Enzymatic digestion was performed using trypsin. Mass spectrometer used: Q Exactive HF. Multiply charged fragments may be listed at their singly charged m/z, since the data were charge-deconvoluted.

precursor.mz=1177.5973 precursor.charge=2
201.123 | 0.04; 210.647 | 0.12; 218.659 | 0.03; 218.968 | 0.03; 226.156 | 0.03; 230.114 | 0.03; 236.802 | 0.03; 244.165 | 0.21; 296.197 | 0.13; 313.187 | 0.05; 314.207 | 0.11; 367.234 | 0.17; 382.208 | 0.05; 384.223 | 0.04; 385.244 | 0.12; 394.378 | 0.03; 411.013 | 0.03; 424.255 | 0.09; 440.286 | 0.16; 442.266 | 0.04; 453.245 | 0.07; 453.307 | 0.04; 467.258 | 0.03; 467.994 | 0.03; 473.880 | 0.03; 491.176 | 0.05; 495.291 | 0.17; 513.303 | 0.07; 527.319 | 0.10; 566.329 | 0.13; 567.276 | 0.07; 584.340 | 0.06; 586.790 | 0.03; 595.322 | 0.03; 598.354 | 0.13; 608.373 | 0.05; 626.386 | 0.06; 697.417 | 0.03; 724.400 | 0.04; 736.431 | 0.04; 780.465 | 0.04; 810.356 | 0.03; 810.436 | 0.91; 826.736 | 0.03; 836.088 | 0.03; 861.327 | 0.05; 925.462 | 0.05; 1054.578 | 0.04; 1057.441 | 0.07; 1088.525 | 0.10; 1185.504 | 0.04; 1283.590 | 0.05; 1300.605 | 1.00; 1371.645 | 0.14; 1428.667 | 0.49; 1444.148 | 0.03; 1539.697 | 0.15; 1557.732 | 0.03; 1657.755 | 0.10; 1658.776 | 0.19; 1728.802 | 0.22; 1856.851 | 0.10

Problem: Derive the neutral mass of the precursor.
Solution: 2353.180 Da, where the mass equals 2 times (m/z − 1.00728).

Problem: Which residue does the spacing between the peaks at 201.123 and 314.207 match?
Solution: The spacing of 113.084 matches leucine or isoleucine (L/I), whose residue mass is 113.084.

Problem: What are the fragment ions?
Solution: y2 at 244.17, y4 at 440.29, y5 at 527.32, y6 at 598.35, y8 at 810.44, y9 at 925.46, y10 at 1088.53, y12 at 1300.61, y13 at 1371.65, y14 at 1428.67, y16 at 1657.76, y17 at 1728.80, y19 at 1856.85, b2 at 201.12, b3 at 314.21, b7 at 626.39, b8 at 697.42, b12 at 1054.58, y2-H2O at 226.16, y15-NH3 at 1539.70, b3-H2O at 296.20, b7-H2O at 608.37, b9-H2O at 780.47, int. TQ at 230.11, int. LAGA at 313.19, int. SILA at 385.24, int. PDYD at 491.18, int. PDASPV at 567.28

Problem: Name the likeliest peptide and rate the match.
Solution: ISILAGAATQGAPDYDPDASPVPK 95%

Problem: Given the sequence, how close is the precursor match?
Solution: The theoretical m/z is 1177.5974, which gives an error of 0.0 ppm.

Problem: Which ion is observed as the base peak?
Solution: The peak at m/z 1300.605 is the ion y12, which here means the last 12 residues (PDYDPDASPVPK), charge 1+.

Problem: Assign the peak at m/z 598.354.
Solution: That peak, m/z 598.354, is y6: the last 6 residues (ASPVPK), charge 1+.

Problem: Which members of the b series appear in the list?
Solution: b2, b3, b7, b8 and b12.